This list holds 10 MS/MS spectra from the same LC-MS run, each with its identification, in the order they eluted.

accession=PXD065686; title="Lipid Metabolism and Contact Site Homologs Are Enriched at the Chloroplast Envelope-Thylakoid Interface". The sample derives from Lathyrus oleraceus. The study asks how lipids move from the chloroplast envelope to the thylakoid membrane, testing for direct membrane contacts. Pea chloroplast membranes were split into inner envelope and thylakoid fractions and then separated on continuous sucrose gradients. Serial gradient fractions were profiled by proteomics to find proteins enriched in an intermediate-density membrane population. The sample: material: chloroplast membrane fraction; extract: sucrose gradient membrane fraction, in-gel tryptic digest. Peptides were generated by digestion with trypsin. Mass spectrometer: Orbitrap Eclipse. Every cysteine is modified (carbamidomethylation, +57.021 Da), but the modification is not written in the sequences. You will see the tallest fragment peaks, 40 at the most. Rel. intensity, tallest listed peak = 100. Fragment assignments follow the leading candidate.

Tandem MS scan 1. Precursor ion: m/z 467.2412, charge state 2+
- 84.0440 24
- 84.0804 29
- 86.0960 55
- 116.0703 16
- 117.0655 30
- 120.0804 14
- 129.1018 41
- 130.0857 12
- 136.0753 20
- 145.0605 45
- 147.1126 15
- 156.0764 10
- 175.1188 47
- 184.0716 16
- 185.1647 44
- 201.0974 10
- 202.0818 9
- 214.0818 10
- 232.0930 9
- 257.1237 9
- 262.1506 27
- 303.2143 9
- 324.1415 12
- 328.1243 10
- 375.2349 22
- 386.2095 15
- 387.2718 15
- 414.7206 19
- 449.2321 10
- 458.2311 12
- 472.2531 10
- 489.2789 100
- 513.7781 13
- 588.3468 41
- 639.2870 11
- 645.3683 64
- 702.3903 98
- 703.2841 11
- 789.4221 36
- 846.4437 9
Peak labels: 175.1188 [y1], 262.1506 [y2], 375.2349 [y3], 489.2789 [y4], 588.3468 [y5], 645.3683 [y6], 702.3903 [y7], 789.4221 [y8], 846.4437 [y9], 145.0605 [b2], 232.0930 [b3], 472.2531 [y4-17], 386.2095 [y8-18^2+], 414.7206 [y9-18^2+], 214.0818 [b3-18], 328.1243 [b5-18], 117.0655 [a2], 458.2311 [p-18^2+], 184.0716 [int(GSG-18)], 202.0818 [int(GSG)], 86.0960 [imm(L/I)]
Proposed peptide: SGSGGVNLSR, probability 0.99
PTMs: none
Chemical formula: C36H64N14O15
Error: +0.3 ppm
Intensity explained: 68%
Bonds covered: 9 of 9
Protein's organism: Pisum sativum

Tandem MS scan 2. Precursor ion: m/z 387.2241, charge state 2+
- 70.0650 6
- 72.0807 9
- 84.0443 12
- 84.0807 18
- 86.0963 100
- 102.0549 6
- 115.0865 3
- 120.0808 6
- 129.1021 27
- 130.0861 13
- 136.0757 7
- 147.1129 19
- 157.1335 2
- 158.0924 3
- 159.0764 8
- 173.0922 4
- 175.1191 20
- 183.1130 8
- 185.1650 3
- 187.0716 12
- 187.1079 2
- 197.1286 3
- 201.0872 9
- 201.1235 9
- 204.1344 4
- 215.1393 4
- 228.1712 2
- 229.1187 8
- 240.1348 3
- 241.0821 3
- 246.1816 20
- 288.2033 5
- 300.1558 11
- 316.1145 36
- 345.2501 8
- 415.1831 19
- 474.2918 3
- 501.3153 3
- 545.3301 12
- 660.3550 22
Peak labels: 147.1129 [y1], 246.1816 [y2], 345.2501 [y3], 474.2918 [y4], 545.3301 [y5], 660.3550 [y6], 229.1187 [b2], 300.1558 [b3], 129.1021 [y1-18], 130.0861 [y1-17], 228.1712 [y2-18], 201.1235 [a2], 159.0764 [int(DA-28)], 173.0922 [int(AE-28)], 187.0716 [int(DA)], 201.0872 [int(AE)], 316.1145 [int(DAE)], 415.1831 [int(DAEV)], 72.0807 [imm(V)], 84.0443 [imm(E-18)], 84.0807 [imm(K-17)], 86.0963 [imm(L/I)], 102.0549 [imm(E)]
Proposed peptide: IDAEVVK, probability 0.99
PTMs: none
Chemical formula: C34H60N8O12
Error: +0.7 ppm
Intensity explained: 82%
Bonds covered: 6 of 6

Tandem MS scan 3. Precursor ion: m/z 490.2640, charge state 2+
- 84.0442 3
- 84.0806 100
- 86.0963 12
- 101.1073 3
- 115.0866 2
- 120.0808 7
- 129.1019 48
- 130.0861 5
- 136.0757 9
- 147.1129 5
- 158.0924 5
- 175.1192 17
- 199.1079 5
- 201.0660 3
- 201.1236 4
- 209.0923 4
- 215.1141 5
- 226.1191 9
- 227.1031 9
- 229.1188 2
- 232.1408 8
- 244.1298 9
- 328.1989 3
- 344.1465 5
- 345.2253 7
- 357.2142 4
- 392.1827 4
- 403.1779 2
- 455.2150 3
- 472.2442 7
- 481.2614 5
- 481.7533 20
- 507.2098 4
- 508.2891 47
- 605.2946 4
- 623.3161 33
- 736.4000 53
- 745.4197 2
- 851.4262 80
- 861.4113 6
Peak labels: 175.1192 [y1], 232.1408 [y2], 345.2253 [y3], 508.2891 [y4], 623.3161 [y5], 736.4000 [y6], 851.4262 [y7], 244.1298 [b2], 357.2142 [b3], 472.2442 [b4], 158.0924 [y1-17], 215.1141 [y2-17], 328.1989 [y3-17], 226.1191 [b2-18], 227.1031 [b2-17], 455.2150 [b4-17], 101.1073 [a1], 481.2614 [p-18^2+], 481.7533 [p-17^2+], 201.1236 [int(DL-28)], 229.1188 [int(DL)], 344.1465 [int(DLD)], 392.1827 [int(LDY)], 507.2098 [int(DLDY)], 84.0806 [imm(K-17)], 86.0963 [imm(L/I)], 136.0757 [imm(Y)]
Proposed peptide: KDLDYIGR, probability 0.99
PTMs: none
Chemical formula: C43H70N12O14
Error: +0.0 ppm
Intensity explained: 83%
Bonds covered: 7 of 7
Protein's organism: Pisum sativum

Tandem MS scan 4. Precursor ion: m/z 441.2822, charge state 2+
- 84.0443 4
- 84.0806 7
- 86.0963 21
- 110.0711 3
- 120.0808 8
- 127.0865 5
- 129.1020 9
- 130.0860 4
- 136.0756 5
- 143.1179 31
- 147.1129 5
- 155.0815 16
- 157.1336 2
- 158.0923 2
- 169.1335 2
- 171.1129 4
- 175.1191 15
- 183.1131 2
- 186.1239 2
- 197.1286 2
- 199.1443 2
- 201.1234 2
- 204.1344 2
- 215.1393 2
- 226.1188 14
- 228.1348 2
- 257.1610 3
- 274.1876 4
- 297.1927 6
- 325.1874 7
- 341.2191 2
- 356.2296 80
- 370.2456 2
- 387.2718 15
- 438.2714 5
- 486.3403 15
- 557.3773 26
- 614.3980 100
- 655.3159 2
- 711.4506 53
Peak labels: 175.1191 [y1], 274.1876 [y2], 387.2718 [y3], 486.3403 [y4], 557.3773 [y5], 614.3980 [y6], 711.4506 [y7], 356.2296 [y7^2+], 171.1129 [b2], 325.1874 [b4], 158.0923 [y1-17], 257.1610 [y2-17], 370.2456 [y3-17], 143.1179 [a2], 297.1927 [a4], 127.0865 [int(PG-28)], 155.0815 [int(PG)], 169.1335 [int(VP-28)], 197.1286 [int(VP)], 226.1188 [int(PGA)], 228.1348 [int(GAV)], 341.2191 [int(GAVL)], 438.2714 [int(PGAVL)], 86.0963 [imm(L/I)]
Proposed peptide: AVPGAVLVR, probability 0.99
PTMs: none
Chemical formula: C40H72N12O10
Error: +0.5 ppm
Intensity explained: 88%
Bonds covered: 7 of 8
Protein's organism: Pisum sativum

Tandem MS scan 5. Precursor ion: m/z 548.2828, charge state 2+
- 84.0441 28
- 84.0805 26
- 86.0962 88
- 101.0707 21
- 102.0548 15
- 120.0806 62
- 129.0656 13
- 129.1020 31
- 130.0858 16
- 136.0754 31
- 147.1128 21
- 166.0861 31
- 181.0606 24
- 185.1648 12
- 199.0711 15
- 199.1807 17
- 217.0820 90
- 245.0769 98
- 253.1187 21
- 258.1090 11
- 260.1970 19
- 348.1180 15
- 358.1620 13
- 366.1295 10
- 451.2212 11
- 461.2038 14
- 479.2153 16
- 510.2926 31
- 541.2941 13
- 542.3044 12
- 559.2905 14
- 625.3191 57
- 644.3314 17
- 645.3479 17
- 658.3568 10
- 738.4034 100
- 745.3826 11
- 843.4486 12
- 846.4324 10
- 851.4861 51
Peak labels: 147.1128 [y1], 260.1970 [y2], 510.2926 [y4], 625.3191 [y5], 738.4034 [y6], 851.4861 [y7], 245.0769 [b2], 358.1620 [b3], 129.1020 [y1-18], 130.0858 [y1-17], 217.0820 [a2], 348.1180 [int(DSY-18)], 366.1295 [int(DSY)], 479.2153 [int(IDSY)], 84.0441 [imm(E-18)], 84.0805 [imm(K-17)], 86.0962 [imm(L/I)], 102.0548 [imm(E)], 136.0754 [imm(Y)]
Proposed peptide: DEIIDSYIK, probability 0.99
PTMs: none
Chemical formula: C49H78N10O18
Error: +1.4 ppm
Intensity explained: 67%
Bonds covered: 6 of 8
Protein's organism: Pisum sativum

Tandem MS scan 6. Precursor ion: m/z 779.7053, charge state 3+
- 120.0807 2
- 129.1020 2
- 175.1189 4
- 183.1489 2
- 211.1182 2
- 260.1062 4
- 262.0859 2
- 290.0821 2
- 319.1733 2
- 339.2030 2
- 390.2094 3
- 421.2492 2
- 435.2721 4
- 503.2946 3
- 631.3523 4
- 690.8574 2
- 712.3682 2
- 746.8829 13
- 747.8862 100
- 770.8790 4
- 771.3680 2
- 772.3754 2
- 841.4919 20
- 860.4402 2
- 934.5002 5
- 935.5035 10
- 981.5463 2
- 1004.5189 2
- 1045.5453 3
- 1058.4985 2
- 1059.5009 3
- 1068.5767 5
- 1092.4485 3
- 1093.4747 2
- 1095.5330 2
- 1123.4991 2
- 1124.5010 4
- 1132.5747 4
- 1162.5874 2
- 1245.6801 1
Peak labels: 175.1189 [y1], 319.1733 [y3], 390.2094 [y4], 503.2946 [y5], 631.3523 [y6], 841.4919 [y8], 421.2492 [y8^2+], 1045.5453 [y10], 1132.5747 [y11], 260.1062 [b2], 1092.4485 [b11], 981.5463 [y10-64], 1068.5767 [y11-64], 339.2030 [int(PLQ)]
Proposed peptide: VCVQGSM[+15.9949]GEGALSGM[+15.9949]PLQLAGSR, probability 0.90
PTMs: oxidation on M7 and oxidation on M15
Chemical formula: C94H161N29O34S3
Error: +0.8 ppm
Intensity explained: 26%
Bonds covered: 10 of 22
Protein's organism: Pisum sativum

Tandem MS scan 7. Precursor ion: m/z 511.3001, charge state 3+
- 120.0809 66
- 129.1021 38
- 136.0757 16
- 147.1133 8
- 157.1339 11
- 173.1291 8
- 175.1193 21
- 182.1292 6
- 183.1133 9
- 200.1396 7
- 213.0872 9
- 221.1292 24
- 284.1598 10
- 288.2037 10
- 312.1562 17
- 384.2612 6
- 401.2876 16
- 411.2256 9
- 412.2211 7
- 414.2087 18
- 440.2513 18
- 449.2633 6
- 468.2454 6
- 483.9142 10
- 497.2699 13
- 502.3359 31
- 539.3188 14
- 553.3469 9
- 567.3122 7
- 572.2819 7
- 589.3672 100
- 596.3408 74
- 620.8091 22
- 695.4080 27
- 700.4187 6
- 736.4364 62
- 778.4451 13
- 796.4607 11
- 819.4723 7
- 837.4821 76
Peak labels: 175.1193 [y1], 288.2037 [y2], 401.2876 [y3], 502.3359 [y4], 589.3672 [y5], 736.4364 [y6], 837.4821 [y7], 497.2699 [b5], 596.3408 [b6], 695.4080 [b7], 796.4607 [b8], 384.2612 [y3-17], 819.4723 [y7-18], 567.3122 [y10-17^2+], 183.1133 [b4-17^2+], 778.4451 [b8-18], 129.1021 [a2], 213.0872 [int(PD)], 312.1562 [int(PDV)], 411.2256 [int(PDVV)], 440.2513 [int(VKPD)], 120.0809 [imm(F)]
Proposed peptide: GVKPDVVTFSTLIR, probability 0.99
PTMs: none
Chemical formula: C70H118N18O20
Error: +1.0 ppm
Intensity explained: 77%
Bonds covered: 9 of 13
Protein's organism: Pisum sativum

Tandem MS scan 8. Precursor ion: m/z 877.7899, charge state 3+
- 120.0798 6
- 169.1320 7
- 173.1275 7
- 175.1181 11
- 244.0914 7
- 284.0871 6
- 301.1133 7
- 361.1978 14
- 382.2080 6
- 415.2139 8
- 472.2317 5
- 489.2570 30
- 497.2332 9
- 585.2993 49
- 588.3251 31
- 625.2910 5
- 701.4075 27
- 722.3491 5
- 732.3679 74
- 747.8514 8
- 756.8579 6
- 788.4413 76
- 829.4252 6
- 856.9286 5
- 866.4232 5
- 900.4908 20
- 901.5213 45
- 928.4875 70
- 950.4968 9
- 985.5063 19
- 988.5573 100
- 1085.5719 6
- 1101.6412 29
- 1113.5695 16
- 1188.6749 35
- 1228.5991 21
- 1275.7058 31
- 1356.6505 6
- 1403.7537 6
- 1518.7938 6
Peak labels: 175.1181 [y1], 361.1978 [y2], 489.2570 [y3], 588.3251 [y4], 701.4075 [y5], 788.4413 [y6], 901.5213 [y7], 988.5573 [y8], 1101.6412 [y9], 1188.6749 [y10], 1275.7058 [y11], 1403.7537 [y12], 1518.7938 [y13], 950.4968 [y17^2+], 585.2993 [b5], 732.3679 [b6], 829.4252 [b7], 415.2139 [b7^2+], 928.4875 [b8], 985.5063 [b9], 1113.5695 [b10], 1228.5991 [b11], 1356.6505 [b12], 722.3491 [b13^2+], 472.2317 [y3-17], 382.2080 [b3-17], 756.8579 [b14-18^2+], 900.4908 [a8], 1085.5719 [a10], 244.0914 [int(QD)], 301.1133 [int(GQD)], 497.2332 [int(PVGQD)], 625.2910 [int(PVGQDQ)], 120.0798 [imm(F)]
Proposed peptide: LREADFPVGQDQSSLSLSLVQWR, probability 0.99
PTMs: none
Chemical formula: C116H183N33O37
Error: +1.0 ppm
Intensity explained: 96%
Bonds covered: 18 of 22

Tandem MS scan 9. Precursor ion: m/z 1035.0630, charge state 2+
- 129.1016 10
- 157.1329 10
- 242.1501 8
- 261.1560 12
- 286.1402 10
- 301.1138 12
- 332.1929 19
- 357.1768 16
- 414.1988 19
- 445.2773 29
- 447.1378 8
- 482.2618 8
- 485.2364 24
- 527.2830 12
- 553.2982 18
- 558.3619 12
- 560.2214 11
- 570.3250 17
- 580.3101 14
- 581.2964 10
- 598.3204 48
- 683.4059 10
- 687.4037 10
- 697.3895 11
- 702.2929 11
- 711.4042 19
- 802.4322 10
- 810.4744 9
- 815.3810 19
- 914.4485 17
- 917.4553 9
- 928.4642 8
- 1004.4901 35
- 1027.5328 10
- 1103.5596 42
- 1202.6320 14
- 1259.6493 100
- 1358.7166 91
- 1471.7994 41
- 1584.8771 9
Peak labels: 261.1560 [y2], 332.1929 [y3], 445.2773 [y4], 558.3619 [y5], 687.4037 [y6], 802.4322 [y7], 917.4553 [y8], 1004.4901 [y9], 1103.5596 [y10], 1202.6320 [y11], 1259.6493 [y12], 1358.7166 [y13], 1471.7994 [y14], 1584.8771 [y15], 242.1501 [b3], 357.1768 [b4], 485.2364 [b5], 598.3204 [b6], 711.4042 [b7], 810.4744 [b8], 129.1016 [y1-18], 580.3101 [b6-18], 581.2964 [b6-17], 157.1329 [a2], 570.3250 [a6], 683.4059 [a7], 286.1402 [int(LGD)], 301.1138 [int(GDQ)], 414.1988 [int(LGDQ)], 447.1378 [int(SDDE)]
Proposed peptide: ALGDQLIVGVVSDDEIIANK, probability 0.99
PTMs: none
Chemical formula: C90H153N23O32
Error: +3.0 ppm
Intensity explained: 84%
Bonds covered: 16 of 19
Protein's organism: Pisum sativum

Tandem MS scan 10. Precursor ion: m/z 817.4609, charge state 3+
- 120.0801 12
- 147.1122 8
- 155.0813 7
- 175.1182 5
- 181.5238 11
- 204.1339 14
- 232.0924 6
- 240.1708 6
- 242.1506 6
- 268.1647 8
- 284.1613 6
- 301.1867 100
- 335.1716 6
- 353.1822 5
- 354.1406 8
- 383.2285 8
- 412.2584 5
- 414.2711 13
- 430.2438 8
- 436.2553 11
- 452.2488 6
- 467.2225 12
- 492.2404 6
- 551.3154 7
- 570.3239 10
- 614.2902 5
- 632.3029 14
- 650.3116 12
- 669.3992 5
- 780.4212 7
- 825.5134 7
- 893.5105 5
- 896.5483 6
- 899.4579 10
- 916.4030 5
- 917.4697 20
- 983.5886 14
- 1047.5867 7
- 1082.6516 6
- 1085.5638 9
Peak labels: 147.1122 [y1], 204.1339 [y2], 301.1867 [y3], 414.2711 [y4], 825.5134 [y8], 896.5483 [y9], 983.5886 [y10], 1082.6516 [y11], 232.0924 [b3], 492.2404 [b5], 650.3116 [b7], 917.4697 [b10], 1085.5638 [b12], 284.1613 [y3-17], 632.3029 [b7-18], 899.4579 [b10-18], 155.0813 [int(PG)], 242.1506 [int(LQ)], 268.1647 [int(PGI)], 353.1822 [int(PAPS)], 383.2285 [int(PSVV)], 436.2553 [int(PGIPA)], 452.2488 [int(PAPSV)], 551.3154 [int(PAPSVV)], 120.0801 [imm(F)]
Proposed peptide: SGSLFSAPGIPAPSVVSAALQVIPGK, probability 0.99
PTMs: none
Chemical formula: C112H184N28O33
Error: +1.1 ppm
Intensity explained: 75%
Bonds covered: 13 of 25
Protein's organism: Pisum sativum